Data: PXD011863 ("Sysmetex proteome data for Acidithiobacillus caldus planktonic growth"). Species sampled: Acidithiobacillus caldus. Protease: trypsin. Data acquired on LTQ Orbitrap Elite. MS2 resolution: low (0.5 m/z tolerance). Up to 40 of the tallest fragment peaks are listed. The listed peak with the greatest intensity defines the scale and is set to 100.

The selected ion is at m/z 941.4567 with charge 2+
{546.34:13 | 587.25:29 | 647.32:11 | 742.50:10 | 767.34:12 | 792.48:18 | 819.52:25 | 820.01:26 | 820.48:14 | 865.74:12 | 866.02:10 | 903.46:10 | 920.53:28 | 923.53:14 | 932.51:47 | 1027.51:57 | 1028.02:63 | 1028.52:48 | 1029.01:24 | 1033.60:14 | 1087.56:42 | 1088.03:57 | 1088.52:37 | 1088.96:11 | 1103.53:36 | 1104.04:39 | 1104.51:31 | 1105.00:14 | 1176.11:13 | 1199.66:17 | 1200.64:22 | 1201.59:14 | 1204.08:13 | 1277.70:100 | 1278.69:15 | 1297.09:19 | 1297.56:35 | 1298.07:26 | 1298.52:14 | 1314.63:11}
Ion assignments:
546.34	y(5)+
587.25	b(5)-H2O+
792.48	y(7)+
903.46	y(8)-NH3+
920.53	y(8)+
932.51	p-H2O++
1033.60	y(9)+
1277.70	y(11)+
1278.69	y(11)+ isotope
Plausible peptides: {"QMETDPFIQFVVANDK": "90%"}
Mods: none
Chemical formula: C84H128N20O27S
Theoretical neutral mass: 1880.8978 Da
Precursor mass error: +0.5 ppm
Share of listed intensity explained: 26%
Source protein: 30S ribosomal protein S1 (BAE27_06585, A0A1E7YN56)
Protein positions: 444-459
Species: Acidithiobacillus caldus
Observed mass: 1880.899 Da